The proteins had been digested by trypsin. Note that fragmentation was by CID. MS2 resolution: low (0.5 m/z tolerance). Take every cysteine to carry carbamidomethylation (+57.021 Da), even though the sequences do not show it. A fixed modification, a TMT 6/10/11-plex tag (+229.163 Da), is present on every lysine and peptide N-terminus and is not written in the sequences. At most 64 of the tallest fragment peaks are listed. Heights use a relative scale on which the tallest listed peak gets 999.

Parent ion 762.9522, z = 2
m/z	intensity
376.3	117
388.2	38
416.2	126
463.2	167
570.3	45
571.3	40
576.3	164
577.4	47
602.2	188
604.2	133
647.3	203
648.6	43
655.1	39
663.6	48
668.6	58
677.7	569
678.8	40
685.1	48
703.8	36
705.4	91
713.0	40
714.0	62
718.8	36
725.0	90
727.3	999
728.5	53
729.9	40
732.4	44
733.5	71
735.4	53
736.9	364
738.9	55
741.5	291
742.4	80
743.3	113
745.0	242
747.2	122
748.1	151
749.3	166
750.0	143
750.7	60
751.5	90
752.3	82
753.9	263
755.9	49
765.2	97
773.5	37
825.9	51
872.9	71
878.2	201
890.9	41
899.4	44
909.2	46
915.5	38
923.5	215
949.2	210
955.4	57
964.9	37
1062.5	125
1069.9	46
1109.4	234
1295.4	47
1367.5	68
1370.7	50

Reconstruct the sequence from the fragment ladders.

The precursor is at m/z 762.9522, its charge is 2+, and its neutral mass is 1523.890 Da.

From a start of water plus a proton (19.018), the y ions read from the C-terminal end:
y1 376.3: +357.3 = K(+229.16)
y2 463.2: +86.9 = S
y3 576.3: +113.1 = L/I
y4 647.3: +71.0 = A
y6 923.5: +276.2 = a gap (could be E + F, or E + M(+15.99), or L/I + Y, in either order)
y7 1109.4: +185.9 = W
How far from the last y ion to MH+? 415.5 = W with the terminal +229.16

Beginning at a proton (1.007), read the b ions from the N-terminus:
b1 416.2: +415.2 = W with the terminal +229.16
b2 602.2: +186.0 = W
b3 765.2: +163.0 = Y
b4 878.2: +113.0 = L/I
b5 949.2: +71.0 = A
b6 1062.5: +113.3 = L/I
From the last b ion up to MH+ less water: 444.4 = a gap (could be K(+229.16) + S, in either order)

The matched peptide reads WWYIALSK and has a calculated mass of 1523.891 Da. The masses do not tell L from I, so that choice is not read from the ladders.

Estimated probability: 99%
Peak identities: {"376.3": "y1", "463.2": "y2", "576.3": "y3", "647.3": "y4", "923.5": "y6", "1109.4": "y7", "416.2": "b1", "602.2": "b2", "765.2": "b3", "878.2": "b4", "949.2": "b5", "1062.5": "b6", "743.3": "y5-NH3", "747.2": "b3-H2O", "388.2": "a1", "736.9": "a3", "753.9": "precursor-H2O++", "577.4": "y3 isotope"}